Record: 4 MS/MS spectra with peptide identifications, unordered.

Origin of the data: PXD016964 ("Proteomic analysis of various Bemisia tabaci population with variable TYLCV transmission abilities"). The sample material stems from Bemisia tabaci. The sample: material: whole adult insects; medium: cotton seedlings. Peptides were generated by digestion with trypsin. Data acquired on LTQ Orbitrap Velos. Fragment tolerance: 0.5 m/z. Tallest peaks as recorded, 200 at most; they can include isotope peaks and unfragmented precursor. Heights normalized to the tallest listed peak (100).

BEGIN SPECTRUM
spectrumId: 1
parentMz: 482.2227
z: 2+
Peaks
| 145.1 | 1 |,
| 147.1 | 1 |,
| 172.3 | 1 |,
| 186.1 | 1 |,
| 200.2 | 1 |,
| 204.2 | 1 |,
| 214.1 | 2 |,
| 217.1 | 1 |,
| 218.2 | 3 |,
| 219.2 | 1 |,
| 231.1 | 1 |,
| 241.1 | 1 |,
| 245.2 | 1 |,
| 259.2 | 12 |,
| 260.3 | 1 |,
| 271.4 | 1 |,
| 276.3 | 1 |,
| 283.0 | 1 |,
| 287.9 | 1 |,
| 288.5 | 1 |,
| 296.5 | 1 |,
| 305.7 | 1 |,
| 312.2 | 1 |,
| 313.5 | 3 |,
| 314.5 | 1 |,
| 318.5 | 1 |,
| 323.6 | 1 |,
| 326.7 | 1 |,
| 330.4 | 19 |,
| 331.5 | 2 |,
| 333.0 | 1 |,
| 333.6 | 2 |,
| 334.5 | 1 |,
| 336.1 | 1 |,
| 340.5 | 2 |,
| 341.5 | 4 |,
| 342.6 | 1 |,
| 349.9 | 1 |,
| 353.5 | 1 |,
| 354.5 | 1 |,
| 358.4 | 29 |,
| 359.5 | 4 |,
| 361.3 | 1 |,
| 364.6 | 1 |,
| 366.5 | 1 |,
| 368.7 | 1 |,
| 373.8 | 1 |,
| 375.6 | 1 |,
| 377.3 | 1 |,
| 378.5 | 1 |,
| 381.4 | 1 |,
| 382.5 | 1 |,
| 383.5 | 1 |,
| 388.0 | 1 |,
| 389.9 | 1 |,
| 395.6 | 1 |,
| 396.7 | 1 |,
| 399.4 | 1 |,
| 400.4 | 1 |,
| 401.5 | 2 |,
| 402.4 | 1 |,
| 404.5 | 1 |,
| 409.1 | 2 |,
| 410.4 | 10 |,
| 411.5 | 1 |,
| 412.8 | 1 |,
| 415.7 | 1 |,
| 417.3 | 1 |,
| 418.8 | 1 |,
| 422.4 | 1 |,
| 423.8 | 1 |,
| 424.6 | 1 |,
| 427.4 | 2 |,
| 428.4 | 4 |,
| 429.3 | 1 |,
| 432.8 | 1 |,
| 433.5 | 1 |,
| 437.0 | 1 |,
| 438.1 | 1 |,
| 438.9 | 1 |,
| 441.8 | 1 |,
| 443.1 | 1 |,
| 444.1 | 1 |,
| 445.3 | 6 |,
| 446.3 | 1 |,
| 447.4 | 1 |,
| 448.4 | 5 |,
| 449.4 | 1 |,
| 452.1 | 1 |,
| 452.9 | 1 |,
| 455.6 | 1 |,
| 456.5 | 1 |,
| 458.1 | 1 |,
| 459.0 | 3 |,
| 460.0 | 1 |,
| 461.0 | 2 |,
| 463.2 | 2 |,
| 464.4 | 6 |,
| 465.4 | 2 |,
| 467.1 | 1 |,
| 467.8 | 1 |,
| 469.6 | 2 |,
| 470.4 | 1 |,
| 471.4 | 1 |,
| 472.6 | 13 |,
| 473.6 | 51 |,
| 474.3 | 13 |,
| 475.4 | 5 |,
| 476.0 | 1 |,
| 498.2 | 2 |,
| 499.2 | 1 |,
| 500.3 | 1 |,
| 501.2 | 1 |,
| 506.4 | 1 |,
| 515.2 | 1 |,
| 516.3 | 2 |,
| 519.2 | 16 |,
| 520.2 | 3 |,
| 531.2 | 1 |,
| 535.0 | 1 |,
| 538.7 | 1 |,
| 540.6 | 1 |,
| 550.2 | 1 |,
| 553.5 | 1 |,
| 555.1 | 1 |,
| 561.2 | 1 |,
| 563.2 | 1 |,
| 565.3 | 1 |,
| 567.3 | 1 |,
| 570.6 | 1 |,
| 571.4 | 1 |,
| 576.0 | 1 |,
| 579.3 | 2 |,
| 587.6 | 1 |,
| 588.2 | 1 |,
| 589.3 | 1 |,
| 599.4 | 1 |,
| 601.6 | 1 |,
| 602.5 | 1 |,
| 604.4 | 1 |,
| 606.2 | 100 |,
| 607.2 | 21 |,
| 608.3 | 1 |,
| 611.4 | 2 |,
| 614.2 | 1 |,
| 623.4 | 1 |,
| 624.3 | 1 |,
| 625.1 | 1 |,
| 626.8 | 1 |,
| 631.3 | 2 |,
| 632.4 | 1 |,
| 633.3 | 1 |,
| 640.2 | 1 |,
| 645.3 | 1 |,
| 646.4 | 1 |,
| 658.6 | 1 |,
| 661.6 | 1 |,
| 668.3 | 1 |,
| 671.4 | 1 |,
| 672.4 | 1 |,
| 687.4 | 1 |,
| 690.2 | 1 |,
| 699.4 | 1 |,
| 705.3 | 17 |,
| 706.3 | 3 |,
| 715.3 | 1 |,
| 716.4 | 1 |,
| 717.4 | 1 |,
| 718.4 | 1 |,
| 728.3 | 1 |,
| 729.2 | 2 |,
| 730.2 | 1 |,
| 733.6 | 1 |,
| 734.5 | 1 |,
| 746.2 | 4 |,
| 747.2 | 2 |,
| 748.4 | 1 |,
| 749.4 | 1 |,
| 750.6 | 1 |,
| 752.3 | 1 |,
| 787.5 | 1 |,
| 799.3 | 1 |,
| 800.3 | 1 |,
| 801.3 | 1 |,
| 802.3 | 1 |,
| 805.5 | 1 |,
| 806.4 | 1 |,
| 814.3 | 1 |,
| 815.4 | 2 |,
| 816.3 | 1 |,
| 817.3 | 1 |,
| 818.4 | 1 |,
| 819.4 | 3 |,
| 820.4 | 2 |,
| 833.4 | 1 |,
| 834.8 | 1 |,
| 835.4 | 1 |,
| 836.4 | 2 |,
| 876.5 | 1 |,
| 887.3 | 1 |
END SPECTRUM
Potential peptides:
* SGNVSADDAK (99%)
Modifications: none | Calculated mass: 962.4305 Da | Intensity explained: 60% | Bond coverage: 6 of 9 | Protein: Uncharacterized protein (BEMITA_LOCUS8091, A0A9P0AEW0) | Order taken from the database: S1-G2, A9-K10
Explained peaks: 218.2 is y2 | 448.4 is y4 | 519.2 is y5 | 606.2 is y6 | 705.3 is y7 | 819.4 is y8 | 410.4 is y8(2+) | 259.2 is b3 | 358.4 is b4 | 445.3 is b5 | 746.2 is b8 | 473.6 is parent-18(2+) | 359.5 is b4 M+1 | 446.3 is b5 M+1 | 449.4 is y4 M+1 | 520.2 is y5 M+1 | 607.2 is y6 M+1 | 706.3 is y7 M+1 | 747.2 is b8 M+1 | 820.4 is y8 M+1

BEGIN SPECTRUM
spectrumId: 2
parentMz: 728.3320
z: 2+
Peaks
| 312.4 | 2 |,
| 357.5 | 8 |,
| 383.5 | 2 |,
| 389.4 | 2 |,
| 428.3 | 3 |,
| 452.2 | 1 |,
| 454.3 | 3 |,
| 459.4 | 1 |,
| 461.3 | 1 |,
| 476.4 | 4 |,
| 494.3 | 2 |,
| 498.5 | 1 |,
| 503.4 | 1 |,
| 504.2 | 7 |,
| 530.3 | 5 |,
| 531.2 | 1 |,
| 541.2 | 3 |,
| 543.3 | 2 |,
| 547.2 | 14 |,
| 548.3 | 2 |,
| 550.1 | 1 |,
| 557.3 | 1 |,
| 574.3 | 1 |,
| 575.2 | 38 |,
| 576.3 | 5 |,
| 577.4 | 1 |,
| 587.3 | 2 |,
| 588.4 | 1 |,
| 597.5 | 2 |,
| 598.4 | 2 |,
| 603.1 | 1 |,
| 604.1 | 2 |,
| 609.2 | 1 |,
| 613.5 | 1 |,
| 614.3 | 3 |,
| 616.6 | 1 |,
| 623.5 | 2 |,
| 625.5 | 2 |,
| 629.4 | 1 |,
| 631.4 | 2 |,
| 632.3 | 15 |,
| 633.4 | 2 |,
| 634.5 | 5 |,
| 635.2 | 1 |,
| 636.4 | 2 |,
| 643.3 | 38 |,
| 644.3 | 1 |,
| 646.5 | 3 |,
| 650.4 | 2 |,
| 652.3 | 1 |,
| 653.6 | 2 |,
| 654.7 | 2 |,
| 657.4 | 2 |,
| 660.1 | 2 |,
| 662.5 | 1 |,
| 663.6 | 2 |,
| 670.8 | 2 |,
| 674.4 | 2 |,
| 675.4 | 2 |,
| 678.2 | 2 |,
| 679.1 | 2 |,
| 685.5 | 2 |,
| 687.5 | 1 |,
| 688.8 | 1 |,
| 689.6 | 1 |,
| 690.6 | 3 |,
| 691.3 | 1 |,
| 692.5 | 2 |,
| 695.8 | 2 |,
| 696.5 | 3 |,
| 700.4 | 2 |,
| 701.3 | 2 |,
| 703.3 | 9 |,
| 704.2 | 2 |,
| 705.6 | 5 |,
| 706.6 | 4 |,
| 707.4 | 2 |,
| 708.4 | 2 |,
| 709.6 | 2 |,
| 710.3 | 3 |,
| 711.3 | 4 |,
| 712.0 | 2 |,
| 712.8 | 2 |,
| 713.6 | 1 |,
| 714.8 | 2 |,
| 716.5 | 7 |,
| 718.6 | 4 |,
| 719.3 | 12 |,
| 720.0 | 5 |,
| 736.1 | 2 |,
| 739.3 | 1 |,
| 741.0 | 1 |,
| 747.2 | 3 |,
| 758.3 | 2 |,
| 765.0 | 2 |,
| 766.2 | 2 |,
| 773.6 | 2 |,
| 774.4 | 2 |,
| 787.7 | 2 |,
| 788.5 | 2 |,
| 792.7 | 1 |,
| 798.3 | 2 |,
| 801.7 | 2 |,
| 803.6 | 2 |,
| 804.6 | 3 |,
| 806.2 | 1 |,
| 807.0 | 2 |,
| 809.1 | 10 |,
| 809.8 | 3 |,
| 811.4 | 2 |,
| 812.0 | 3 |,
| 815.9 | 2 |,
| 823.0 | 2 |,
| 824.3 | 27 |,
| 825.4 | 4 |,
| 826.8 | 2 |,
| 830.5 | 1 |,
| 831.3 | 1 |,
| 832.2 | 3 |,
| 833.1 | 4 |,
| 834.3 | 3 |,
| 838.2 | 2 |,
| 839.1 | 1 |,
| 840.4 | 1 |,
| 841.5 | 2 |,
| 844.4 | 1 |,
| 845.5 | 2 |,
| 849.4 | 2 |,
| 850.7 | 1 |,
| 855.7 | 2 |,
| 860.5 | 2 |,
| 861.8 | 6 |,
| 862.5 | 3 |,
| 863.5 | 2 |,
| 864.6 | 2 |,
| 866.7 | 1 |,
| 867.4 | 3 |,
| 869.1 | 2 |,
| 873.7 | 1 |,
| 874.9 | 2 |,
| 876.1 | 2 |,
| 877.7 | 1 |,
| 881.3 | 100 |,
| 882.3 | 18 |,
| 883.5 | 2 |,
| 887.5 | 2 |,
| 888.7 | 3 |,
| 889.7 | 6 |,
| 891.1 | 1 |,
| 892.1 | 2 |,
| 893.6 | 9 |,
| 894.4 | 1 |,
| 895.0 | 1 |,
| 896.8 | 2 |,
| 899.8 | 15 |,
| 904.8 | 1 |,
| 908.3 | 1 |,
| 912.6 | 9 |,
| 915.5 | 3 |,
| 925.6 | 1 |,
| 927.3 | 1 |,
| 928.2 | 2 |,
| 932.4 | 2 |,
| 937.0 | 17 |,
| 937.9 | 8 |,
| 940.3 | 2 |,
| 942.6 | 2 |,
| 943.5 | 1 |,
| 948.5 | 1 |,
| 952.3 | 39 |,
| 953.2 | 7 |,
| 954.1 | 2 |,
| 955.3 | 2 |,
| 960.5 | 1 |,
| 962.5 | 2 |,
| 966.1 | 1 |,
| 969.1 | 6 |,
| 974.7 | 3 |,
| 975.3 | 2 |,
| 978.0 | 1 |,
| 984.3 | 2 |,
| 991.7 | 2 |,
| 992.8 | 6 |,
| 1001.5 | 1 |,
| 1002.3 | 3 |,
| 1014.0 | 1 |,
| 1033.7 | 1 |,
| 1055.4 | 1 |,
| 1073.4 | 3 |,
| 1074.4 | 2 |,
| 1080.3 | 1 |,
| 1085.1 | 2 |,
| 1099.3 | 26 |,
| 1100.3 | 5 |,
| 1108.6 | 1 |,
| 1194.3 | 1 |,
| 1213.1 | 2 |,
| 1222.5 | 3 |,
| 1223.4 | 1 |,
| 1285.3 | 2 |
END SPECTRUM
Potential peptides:
* GLWFAGPWSAC(mmts)SK (99%)
Modifications: methylthio (MMTS) blocking on C11 | Calculated mass: 1454.6475 Da | Intensity explained: 48% | Bond coverage: 9 of 12 | Protein: Papilin (BEMITA_LOCUS2594, A0A9P0A3D7) | Order taken from the database: G1-L2, P7-W8, S12-K13
Explained peaks: 454.3 is y4 | 541.2 is y5 | 824.3 is y7 | 881.3 is y8 | 952.3 is y9 | 1099.3 is y10 | 643.3 is y11(2+) | 504.2 is b4 | 575.2 is b5 | 632.3 is b6 | 915.5 is b8 | 1002.3 is b9 | 1073.4 is b10 | 1222.5 is b11 | 614.3 is b6-18 | 711.3 is b7-18 | 547.2 is a5 | 719.3 is parent-18(2+) | 576.3 is b5 M+1 | 633.4 is b6 M+1 | 825.4 is y7 M+1 | 882.3 is y8 M+1 | 953.2 is y9 M+1 | 1074.4 is b10 M+1 | 1100.3 is y10 M+1 | 1223.4 is b11 M+1

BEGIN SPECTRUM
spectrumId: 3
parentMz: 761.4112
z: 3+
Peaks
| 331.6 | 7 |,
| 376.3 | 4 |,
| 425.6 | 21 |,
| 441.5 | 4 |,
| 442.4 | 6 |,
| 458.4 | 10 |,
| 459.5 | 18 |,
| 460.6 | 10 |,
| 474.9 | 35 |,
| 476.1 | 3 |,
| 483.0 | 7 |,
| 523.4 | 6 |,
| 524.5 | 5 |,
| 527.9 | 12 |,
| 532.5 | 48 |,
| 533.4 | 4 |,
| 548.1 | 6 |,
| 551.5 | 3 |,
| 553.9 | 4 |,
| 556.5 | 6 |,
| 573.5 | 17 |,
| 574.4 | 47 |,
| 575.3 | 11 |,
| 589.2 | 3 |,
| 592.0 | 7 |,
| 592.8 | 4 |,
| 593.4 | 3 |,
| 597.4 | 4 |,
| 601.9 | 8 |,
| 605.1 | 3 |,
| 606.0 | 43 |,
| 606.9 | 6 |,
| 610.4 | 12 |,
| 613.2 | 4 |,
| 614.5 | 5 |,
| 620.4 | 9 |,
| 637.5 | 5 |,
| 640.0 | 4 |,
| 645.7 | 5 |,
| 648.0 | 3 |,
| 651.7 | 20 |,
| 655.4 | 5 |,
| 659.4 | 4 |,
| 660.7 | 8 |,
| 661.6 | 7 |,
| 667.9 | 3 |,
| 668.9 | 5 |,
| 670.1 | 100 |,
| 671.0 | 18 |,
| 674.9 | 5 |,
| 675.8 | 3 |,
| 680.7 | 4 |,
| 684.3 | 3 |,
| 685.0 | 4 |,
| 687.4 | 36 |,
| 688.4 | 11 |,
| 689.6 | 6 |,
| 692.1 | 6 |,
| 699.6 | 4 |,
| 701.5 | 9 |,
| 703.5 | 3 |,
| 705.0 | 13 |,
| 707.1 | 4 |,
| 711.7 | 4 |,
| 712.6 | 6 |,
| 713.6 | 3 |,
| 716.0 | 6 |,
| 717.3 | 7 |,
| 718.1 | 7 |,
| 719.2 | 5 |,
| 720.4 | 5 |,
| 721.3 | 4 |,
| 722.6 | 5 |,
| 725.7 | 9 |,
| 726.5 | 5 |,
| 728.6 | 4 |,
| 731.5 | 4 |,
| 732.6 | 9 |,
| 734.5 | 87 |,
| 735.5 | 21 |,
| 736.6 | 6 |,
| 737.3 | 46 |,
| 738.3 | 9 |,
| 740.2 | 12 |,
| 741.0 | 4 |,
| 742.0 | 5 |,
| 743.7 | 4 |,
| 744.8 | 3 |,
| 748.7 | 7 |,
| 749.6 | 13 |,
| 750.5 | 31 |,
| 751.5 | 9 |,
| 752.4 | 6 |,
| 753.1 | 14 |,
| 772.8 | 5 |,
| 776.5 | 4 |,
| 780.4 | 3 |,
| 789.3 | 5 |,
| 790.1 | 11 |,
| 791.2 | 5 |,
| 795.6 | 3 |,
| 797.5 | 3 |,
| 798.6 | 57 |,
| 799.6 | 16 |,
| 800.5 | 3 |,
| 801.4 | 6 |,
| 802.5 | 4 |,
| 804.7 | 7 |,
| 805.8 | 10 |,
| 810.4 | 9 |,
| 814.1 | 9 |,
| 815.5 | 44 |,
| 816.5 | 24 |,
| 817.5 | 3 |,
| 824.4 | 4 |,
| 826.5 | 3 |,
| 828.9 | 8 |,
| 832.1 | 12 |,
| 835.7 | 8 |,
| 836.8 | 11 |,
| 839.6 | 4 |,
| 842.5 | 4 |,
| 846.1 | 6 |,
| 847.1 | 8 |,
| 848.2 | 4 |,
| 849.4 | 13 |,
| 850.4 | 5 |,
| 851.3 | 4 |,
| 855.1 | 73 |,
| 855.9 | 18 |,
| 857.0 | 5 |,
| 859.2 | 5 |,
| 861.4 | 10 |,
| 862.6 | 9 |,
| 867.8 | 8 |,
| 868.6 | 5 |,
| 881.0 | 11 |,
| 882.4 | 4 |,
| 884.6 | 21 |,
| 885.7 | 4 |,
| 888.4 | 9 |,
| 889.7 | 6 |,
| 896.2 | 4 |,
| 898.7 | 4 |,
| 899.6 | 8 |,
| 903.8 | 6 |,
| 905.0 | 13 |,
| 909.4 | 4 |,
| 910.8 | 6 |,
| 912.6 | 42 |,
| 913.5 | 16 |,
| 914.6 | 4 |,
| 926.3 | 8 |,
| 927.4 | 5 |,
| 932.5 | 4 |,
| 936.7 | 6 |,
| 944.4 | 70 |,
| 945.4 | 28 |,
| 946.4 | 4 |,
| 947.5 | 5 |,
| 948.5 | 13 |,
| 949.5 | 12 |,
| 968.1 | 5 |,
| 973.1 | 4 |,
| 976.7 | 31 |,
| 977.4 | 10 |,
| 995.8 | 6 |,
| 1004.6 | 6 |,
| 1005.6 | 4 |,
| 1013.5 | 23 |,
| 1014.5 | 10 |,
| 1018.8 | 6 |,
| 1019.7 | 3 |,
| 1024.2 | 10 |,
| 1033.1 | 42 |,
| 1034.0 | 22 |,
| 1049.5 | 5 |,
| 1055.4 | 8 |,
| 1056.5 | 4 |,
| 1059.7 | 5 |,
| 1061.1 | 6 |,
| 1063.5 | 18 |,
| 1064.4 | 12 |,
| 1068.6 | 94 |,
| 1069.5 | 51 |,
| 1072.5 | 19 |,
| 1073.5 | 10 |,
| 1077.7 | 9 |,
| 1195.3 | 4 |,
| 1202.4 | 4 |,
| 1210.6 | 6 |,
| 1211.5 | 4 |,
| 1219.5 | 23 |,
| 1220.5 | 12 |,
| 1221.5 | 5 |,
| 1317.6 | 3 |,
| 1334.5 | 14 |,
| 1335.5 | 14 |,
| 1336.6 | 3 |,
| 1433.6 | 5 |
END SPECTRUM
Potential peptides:
* KKHQEVVVDFQEQLDQLAK (99%)
Modifications: none | Calculated mass: 2281.2066 Da | Intensity explained: 47% | Bond coverage: 16 of 18 | Protein: Uncharacterized protein (BEMITA_LOCUS10625, A0A9P0AG13) | Order taken from the database: H3-Q4, E5-V6
Explained peaks: 574.4 is y5 | 687.4 is y6 | 815.5 is y7 | 944.4 is y8 | 1072.5 is y9 | 610.4 is y10(2+) | 881.0 is y15(2+) | 1013.5 is y17(2+) | 1077.7 is y18(2+) | 750.5 is b6 | 849.4 is b7 | 948.5 is b8 | 474.9 is b8(2+) | 1063.5 is b9 | 532.5 is b9(2+) | 1210.6 is b10 | 606.0 is b10(2+) | 670.1 is b11(2+) | 734.5 is b12(2+) | 798.6 is b13(2+) | 855.1 is b14(2+) | 912.6 is b15(2+) | 976.7 is b16(2+) | 1033.1 is b17(2+) | 1068.6 is b18(2+) | 1024.2 is b17-18(2+) | 575.3 is y5 M+1 | 688.4 is y6 M+1 | 751.5 is b6 M+1 | 850.4 is b7 M+1 | 945.4 is y8 M+1 | 1064.4 is b9 M+1 | 1073.5 is y9 M+1 | 1211.5 is b10 M+1

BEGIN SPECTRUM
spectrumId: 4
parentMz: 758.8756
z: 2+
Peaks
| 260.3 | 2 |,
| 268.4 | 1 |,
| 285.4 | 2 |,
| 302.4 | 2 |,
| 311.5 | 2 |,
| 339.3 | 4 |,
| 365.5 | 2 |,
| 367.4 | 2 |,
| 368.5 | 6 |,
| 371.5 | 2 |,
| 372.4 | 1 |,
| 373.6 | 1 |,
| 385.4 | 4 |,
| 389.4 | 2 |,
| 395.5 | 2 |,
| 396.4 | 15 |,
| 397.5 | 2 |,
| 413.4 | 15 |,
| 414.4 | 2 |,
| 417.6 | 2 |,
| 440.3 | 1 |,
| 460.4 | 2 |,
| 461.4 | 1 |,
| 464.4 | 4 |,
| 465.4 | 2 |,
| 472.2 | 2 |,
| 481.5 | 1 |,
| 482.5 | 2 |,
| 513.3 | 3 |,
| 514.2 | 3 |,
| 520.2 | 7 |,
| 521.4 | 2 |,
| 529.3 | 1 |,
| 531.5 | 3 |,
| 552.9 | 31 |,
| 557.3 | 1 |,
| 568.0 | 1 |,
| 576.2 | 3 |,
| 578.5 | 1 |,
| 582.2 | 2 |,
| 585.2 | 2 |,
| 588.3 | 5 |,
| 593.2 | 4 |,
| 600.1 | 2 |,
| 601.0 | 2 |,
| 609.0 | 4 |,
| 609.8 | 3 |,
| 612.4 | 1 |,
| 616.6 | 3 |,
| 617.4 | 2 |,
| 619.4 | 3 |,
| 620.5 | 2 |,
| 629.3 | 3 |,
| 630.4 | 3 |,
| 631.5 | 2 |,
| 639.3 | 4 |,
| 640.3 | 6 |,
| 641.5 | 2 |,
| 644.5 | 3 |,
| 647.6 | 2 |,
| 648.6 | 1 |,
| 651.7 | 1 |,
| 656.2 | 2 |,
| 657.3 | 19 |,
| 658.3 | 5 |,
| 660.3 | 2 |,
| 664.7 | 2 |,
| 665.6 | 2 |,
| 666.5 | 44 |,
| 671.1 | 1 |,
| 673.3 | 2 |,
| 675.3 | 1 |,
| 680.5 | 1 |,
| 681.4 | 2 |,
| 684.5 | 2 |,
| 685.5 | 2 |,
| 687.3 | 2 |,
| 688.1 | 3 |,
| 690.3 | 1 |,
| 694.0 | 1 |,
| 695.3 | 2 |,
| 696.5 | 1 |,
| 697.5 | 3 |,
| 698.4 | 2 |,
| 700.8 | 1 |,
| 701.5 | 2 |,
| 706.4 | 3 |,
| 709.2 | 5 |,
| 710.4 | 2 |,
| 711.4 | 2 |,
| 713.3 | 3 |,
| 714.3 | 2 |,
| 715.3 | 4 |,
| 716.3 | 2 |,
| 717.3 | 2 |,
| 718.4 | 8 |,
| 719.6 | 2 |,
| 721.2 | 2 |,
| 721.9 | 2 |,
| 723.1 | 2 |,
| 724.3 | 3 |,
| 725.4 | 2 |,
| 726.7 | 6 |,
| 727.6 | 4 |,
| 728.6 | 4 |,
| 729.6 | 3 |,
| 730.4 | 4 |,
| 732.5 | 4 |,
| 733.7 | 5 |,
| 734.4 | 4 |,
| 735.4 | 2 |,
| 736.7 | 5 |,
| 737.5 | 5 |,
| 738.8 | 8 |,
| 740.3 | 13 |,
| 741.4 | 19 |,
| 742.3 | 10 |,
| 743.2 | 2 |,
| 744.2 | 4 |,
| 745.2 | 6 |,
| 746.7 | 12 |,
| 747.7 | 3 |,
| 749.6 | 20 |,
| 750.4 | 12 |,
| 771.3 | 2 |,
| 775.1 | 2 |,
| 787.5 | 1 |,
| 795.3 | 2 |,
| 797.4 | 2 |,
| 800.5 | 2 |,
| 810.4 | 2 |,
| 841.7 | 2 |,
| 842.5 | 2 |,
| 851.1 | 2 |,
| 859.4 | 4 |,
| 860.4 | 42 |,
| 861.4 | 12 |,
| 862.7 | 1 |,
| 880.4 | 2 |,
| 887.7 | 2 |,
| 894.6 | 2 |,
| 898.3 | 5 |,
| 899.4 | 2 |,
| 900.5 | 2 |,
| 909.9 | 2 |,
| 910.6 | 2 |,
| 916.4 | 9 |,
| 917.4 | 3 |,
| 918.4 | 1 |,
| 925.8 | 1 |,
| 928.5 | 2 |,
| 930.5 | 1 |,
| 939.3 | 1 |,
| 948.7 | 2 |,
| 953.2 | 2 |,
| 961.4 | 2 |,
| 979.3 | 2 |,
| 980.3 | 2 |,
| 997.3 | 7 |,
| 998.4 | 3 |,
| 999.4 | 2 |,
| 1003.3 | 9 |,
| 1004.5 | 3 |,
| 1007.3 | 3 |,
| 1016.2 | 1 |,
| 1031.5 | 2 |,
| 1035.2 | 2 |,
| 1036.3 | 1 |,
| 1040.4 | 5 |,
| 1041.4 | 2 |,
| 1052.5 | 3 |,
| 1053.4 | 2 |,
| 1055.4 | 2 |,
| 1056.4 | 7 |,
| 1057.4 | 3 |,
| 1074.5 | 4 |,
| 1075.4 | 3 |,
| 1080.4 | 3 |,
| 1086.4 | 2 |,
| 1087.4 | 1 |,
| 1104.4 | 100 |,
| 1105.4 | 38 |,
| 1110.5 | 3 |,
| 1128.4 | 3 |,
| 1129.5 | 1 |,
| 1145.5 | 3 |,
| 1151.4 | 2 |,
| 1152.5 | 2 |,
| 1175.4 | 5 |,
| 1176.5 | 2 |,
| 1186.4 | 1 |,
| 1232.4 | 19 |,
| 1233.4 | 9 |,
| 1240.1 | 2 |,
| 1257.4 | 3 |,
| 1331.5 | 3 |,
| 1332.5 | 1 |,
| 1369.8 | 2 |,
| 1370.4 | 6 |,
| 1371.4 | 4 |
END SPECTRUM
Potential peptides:
* GQVGAPM(ox)PGSVMEIK (99%)
Modifications: oxidation on M7 | Calculated mass: 1515.7425 Da | Intensity explained: 43% | Bond coverage: 9 of 14 | Protein: Pyruvate carboxylase (BEMITA_LOCUS11534, A0A7S5HG27) | Order taken from the database: G1-Q2, G4-A5, P6-M7, P8-G9, I14-K15
Explained peaks: 520.2 is y4 | 619.4 is y5 | 706.4 is y6 | 860.4 is y8 | 1104.4 is y10 | 552.9 is y10(2+) | 1232.4 is y12 | 1331.5 is y13 | 666.5 is y13(2+) | 413.4 is b5 | 657.3 is b7 | 898.3 is b10 | 1128.4 is b12 | 1257.4 is b13 | 1086.4 is y10-18 | 979.3 is b11-18 | 1110.5 is b12-18 | 749.6 is parent-18(2+) | 414.4 is b5 M+1 | 521.4 is y4 M+1 | 620.5 is y5 M+1 | 658.3 is b7 M+1 | 861.4 is y8 M+1 | 899.4 is b10 M+1 | 1087.4 is y10-18 M+1 | 1105.4 is y10 M+1 | 1129.5 is b12 M+1 | 1233.4 is y12 M+1 | 1332.5 is y13 M+1